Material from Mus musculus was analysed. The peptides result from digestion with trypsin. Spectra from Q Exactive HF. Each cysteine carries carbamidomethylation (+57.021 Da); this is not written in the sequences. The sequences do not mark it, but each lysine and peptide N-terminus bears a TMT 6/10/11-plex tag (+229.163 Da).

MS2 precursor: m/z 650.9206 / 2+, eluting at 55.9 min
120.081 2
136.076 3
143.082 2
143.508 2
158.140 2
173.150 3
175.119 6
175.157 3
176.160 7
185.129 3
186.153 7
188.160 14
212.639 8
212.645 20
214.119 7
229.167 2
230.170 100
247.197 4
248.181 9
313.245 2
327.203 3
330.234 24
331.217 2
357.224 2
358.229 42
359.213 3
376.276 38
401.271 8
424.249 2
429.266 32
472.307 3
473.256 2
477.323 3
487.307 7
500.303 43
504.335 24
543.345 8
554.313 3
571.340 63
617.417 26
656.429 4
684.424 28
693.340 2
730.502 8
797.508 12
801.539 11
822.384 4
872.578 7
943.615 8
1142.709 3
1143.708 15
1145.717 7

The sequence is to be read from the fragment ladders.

Precursor m/z = 650.9206, charge = 2+, neutral mass = 1299.827 Da.

The y ladder begins at 19.018 (water plus a proton) and is read from the C-terminus:
y1 376.276: +357.258 = K(+229.16)
y2 504.335: +128.059 = Q
y3 617.417: +113.082 = L/I
y4 730.502: +113.085 = L/I
y5 801.539: +71.037 = A
y6 872.578: +71.039 = A
y7 943.615: +71.037 = A
How far from the last y ion to MH+? 357.22 = Q with the terminal +229.16

b ions, from the N-terminus, starting at a proton (1.007):
b1 358.229: +357.222 = Q with the terminal +229.16
b2 429.266: +71.037 = A
b3 500.303: +71.037 = A
b4 571.340: +71.037 = A
b5 684.424: +113.084 = L/I
b6 797.508: +113.084 = L/I
Taking water and the last b ion from MH+ leaves 485.32 = perhaps K(+229.16) + Q (order unknown)

The match is the peptide QAAAILQK. Its calculated mass is 1299.828 Da. These steps cannot tell L from I.

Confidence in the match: 99%
Peak assignments: 230.17 (intact tag), 571.34 (b4), 500.30 (b3), 358.23 (b1), 376.28 (y1), 429.27 (b2), 684.42 (b5), 617.42 (y3), 330.23 (a1), 504.34 (y2), 797.51 (b6), 801.54 (y5), 943.62 (y7), 401.27 (y5^2), 543.35 (a4), 730.50 (y4), 214.12 (AAA internal), 872.58 (y6), 487.31 (y2-NH3), 656.43 (a5), 472.31 (y7^2), 327.20 (AAAI internal), 554.31 (b4-NH3), 185.13 (AI internal), 143.08 (AA internal)